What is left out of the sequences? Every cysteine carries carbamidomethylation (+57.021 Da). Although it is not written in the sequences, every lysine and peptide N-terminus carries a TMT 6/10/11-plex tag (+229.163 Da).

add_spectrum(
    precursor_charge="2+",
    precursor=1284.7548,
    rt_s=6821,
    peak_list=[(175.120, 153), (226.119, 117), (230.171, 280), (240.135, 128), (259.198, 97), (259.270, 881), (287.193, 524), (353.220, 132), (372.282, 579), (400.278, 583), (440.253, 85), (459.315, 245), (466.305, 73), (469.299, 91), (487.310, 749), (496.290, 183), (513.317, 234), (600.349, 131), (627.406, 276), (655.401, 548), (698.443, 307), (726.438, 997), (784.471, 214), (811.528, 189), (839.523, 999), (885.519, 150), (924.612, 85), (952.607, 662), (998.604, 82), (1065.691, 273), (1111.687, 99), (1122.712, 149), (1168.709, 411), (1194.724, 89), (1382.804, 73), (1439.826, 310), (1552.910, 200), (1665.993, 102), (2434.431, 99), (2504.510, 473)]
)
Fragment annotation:
175.12 → y(1)+
513.32 → y(4)+
600.35 → y(5)+
784.47 → y(7)+
885.52 → y(8)+
998.60 → y(9)+
1111.69 → y(10)+
287.19 → b(1)+
400.28 → b(2)+
487.31 → b(3)+
655.40 → b(5)+
726.44 → b(6)+
839.52 → b(7)+
952.61 → b(8)+
1065.69 → b(9)+
1122.71 → b(10)+
496.29 → y(4)-NH3+
1194.72 → y(11)-CH4SO+
1382.80 → y(13)-CH4SO+
469.30 → b(3)-H2O+
1439.83 → b(13)-H2O+
1552.91 → b(14)-H2O+
1665.99 → b(15)-H2O+
259.20 → a(1)+
372.28 → a(2)+
459.32 → a(3)+
627.41 → a(5)+
698.44 → a(6)+
811.53 → a(7)+
924.61 → a(8)+
226.12 → internal PQ
240.14 → internal PAA
353.22 → internal PAAL
466.31 → internal PAALI
230.17 → tag ion
Proposed peptides: {"GISPAALIIGSTM(+15.99)LITALSPQIR": "99%"}
Chemical formula: C112[13C]4H203N28[15N]O33S; Theoretical neutral mass: 2567.4923 Da; Intensity explained: 84%; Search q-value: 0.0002; From protein: Uncharacterized protein YhcM (yhcM, P54597); Position in protein: 8-30; Measured neutral mass: 2567.495 Da

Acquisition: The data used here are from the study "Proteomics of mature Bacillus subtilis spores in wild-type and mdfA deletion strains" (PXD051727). Taxon: Bacillus subtilis PY79. Experimental condition: strain: PY79; material: mature spores; extract: high pH reversed-phase peptide fraction; fraction: 8. Enzyme: trypsin. Data were collected on Orbitrap Fusion.